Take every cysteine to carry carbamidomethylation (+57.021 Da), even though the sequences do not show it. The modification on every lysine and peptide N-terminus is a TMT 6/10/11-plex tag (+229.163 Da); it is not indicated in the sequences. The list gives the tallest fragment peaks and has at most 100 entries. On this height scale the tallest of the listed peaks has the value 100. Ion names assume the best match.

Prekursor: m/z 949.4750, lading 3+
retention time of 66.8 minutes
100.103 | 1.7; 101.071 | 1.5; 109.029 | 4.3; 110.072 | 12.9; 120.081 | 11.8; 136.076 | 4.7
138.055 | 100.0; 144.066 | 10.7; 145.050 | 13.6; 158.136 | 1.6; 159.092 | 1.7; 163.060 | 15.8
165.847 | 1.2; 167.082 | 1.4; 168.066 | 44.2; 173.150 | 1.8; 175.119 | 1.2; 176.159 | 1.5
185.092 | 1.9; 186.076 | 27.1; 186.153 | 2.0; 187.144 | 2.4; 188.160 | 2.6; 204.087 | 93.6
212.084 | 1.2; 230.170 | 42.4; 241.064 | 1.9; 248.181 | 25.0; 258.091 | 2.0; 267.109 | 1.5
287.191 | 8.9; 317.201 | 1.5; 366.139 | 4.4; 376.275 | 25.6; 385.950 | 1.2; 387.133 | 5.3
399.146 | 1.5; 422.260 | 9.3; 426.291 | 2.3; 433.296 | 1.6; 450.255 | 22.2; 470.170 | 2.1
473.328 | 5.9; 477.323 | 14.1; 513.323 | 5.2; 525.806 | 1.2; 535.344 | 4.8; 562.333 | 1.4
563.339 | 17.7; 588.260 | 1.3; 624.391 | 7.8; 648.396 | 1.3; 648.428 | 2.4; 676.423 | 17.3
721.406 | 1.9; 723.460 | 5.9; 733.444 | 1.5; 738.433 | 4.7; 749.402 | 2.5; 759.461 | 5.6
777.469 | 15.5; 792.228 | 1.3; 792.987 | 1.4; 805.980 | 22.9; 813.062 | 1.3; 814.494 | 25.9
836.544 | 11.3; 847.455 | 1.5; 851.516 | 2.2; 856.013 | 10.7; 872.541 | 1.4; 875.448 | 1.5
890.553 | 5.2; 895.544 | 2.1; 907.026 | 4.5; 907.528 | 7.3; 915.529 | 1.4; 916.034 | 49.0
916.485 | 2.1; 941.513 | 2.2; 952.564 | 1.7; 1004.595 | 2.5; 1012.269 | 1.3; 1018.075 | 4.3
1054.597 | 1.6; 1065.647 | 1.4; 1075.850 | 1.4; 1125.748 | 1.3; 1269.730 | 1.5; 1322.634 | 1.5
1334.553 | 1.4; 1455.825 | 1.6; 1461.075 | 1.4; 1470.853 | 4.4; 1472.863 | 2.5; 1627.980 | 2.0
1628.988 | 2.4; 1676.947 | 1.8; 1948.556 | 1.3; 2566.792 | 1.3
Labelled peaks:
376.275 y1 +K
477.323 y2 +T
624.391 y3 +F
738.433 y4 +N
851.516 y5 +L
952.564 y6 +T
1065.647 y7 +L
287.191 b1 +G
450.255 b2 +Y
563.339 b3 +L
676.423 b4 +L
777.469 b5 +T
890.553 b6 +L
1004.595 b7 +N
721.406 y4-17
759.461 b5-18
872.541 b6-18
422.260 a2
535.344 a3
648.428 a4
138.055 oxonium HexNAc fragment
144.066 oxonium HexNAc fragment
168.066 oxonium HexNAc-2H2O
186.076 oxonium HexNAc-H2O
204.087 oxonium HexNAc
366.139 oxonium HexHexNAc
814.494 Y0(2+)
916.034 Y1(2+)
1627.980 Y0
120.081 immonium F
136.076 immonium Y
230.170 intact tag
1628.988 Y0 iso1
Putative peptide: GYLLTLN[Glycan:HexNAc2Hex5]FTK at M+2
Certainty: 90%
Mods: an N-glycan of composition HexNAc2Hex5 on N7 | Matched intensity: 71% | Bond coverage: 9 of 9 | Taxon: Mus musculus | Measured neutral mass: 2845.403 Da (M+2 peak)

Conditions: This one is from Mus musculus. Protein cleavage by trypsin. Fragmentation was carried out by HCD, with Q Exactive as the instrument.